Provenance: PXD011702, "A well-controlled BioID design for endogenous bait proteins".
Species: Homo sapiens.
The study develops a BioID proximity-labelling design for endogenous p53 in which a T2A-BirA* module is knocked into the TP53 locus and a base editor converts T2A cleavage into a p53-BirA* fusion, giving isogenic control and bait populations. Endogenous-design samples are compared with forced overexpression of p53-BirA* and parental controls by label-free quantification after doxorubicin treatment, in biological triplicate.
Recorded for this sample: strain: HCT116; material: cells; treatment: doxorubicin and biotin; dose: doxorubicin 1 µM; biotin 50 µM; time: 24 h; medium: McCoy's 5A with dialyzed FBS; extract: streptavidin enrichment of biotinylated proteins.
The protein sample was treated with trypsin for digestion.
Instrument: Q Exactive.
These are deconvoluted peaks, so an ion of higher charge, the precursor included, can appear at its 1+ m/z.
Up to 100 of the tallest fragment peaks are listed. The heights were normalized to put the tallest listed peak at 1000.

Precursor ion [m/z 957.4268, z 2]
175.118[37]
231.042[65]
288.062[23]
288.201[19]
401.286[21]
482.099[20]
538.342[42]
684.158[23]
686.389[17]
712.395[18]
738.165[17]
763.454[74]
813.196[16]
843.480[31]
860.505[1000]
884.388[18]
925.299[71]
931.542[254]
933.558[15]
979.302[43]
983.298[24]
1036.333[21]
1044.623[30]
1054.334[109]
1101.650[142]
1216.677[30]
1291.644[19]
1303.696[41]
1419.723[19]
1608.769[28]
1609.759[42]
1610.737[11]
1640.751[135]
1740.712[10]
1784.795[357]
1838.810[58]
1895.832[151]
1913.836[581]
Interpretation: C(gsh)SDSDGLAPPQHLIR
Estimated confidence: likely, 75%
Neutral mass: 1912.839 Da
Fragment matches: 175.118 [y1+]; 288.201 [y2+]; 401.286 [y3+]; 538.342 [y4+]; 763.454 [y6+]; 813.196 [b5+]; 843.480 [y7-NH3+]; 860.505 [y7+]; 931.542 [y8+]; 983.298 [b7+]; 1036.333 [b8-H2O+]; 1044.623 [y9+]; 1054.334 [b8+]; 1101.650 [y10+]; 1216.677 [y11+]; 1303.696 [y12+]; 1913.836 [precursor+]